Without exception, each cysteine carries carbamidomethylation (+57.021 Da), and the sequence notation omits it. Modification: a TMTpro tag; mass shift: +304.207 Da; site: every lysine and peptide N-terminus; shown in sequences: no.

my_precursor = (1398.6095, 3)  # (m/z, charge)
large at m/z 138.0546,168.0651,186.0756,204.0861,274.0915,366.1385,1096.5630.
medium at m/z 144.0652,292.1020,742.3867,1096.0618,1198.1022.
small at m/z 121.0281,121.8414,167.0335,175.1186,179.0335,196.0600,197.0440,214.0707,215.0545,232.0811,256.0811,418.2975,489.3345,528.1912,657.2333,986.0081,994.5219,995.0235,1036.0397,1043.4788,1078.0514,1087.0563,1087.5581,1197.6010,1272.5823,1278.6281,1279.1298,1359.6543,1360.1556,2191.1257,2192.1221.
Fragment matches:
- 175.1186: y1 +R
- 742.3867: y5
- 1043.4788: y8 +GED
- 1272.5823: y10 +TQ
- 418.2975: b1 +L
- 489.3345: b2 +A
- 138.0546: HexNAc fragment
- 144.0652: HexNAc fragment
- 168.0651: HexNAc-2H2O
- 186.0756: HexNAc-H2O
- 204.0861: HexNAc
- 274.0915: NeuAc-H2O
- 292.1020: NeuAc
- 366.1385: HexHexNAc
- 528.1912: Hex2HexNAc
- 657.2333: HexHexNAcNeuAc
- 994.5219: Y0^2+
- 1096.0618: Y1^2+
- 1197.6010: Y2^2+
- 1278.6281: Y3^2+
- 1359.6543: Y4^2+
- 2191.1257: Y1
- 995.0235: Y0^2+ iso1
- 1096.5630: Y1^2+ iso1
- 1198.1022: Y2^2+ iso1
- 1279.1298: Y3^2+ iso1
- 1360.1556: Y4^2+ iso1
- 2192.1221: Y1 iso1
Match: LAN[+2204.7724]LTQGEDQYYLR with an M+1 precursor [high, 90%]
Mods: an N-glycan of composition HexNAc4Hex5NeuAc2 on N3; Elemental formula: C166[13C]7H275N27[15N]2O89; Calculated monoisotopic mass: 4191.8060 Da; Matched intensity: 92%; Taxon: Homo sapiens; Neutral mass: 4192.807 Da (M+1 peak)

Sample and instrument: The material is from Homo sapiens. Proteins were digested with trypsin. Tandem mass spectra were obtained on Orbitrap Exploris 480 by means of HCD fragmentation.